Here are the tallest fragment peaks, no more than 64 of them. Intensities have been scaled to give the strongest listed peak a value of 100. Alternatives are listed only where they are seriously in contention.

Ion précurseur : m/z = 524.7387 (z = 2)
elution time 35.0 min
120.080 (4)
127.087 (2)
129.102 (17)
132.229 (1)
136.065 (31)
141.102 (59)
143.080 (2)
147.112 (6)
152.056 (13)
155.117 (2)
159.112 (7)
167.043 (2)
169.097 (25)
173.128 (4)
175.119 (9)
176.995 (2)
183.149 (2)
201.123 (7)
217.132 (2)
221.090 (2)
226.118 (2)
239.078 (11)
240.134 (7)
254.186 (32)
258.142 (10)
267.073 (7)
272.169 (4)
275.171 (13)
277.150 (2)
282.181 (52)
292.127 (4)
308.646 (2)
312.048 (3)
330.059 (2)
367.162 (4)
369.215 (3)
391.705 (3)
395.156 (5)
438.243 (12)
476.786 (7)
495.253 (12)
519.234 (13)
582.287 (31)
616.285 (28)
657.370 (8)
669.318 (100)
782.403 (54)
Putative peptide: S[Phospho]VLSSGYQK
Certainty: firm
Elemental formula: C42H70N11O18P
Monoisotopic mass: 1047.4638 Da
Precursor mass error: -0.9 ppm
Share of listed intensity explained: 58%
Bonds covered: 6 of 8
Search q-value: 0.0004
Protein: Torsin-1A-interacting protein 1 (TOR1AIP1, Q5JTV8)
Organism: Homo sapiens
Measured neutral mass: 1047.463 Da
Cleavage: one end was not made by the enzyme
Order not shown by the fragments: S1-V2, G6-Y7
Fragment annotation: 129.102 = y_1-H2O, 147.112 = y_1, 169.097 = b_2-H3PO4, 173.128 = internal-LS-CO, 201.123 = internal-LS, 221.090 = internal-GY, 239.078 = a_2, 258.142 = y_2-NH3, 267.073 = b_2, 275.171 = y_2, 282.181 = b_3-H3PO4, 292.127 = internal-YQ, 369.215 = b_4-H3PO4, 391.705 = y_7²⁺, 395.156 = internal-SSGY, 495.253 = y_4, 582.287 = y_5, 669.318 = y_6, 782.403 = y_7

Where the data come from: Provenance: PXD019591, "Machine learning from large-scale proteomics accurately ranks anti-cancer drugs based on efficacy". Species: Homo sapiens. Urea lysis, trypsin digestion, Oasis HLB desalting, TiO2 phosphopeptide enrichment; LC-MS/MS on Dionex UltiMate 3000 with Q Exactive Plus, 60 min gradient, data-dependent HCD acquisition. Cleaved with trypsin. For these measurements the instrument was Q Exactive Plus.